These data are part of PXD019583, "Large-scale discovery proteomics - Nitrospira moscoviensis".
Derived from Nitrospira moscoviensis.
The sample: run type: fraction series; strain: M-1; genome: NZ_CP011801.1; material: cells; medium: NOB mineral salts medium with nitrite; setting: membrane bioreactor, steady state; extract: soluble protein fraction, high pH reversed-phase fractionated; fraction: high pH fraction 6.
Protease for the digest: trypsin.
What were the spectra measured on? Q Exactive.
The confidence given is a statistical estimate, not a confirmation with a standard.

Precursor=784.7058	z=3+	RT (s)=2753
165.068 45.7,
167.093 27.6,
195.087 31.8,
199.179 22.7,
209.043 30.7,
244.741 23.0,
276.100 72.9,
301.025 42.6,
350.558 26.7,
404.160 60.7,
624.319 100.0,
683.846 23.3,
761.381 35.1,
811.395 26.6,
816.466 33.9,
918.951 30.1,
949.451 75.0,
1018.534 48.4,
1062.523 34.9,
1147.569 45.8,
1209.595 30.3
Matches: {"M(+15.99)QQLSAGGGPAEFLSTHPGHGTR": "good, 90%"}
Mods: oxidation on M1
Elemental formula: C99H154N32O33S
Intensity explained: 54%
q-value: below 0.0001
Taxon: Nitrospira moscoviensis
Observed mass: 2351.096 Da
Marked peaks: y6 624.319, y7 761.381, y9 949.451, y10 1062.523, y11 1209.595, b2 276.100, b3 404.160, int GH-CO 167.093, int GH 195.087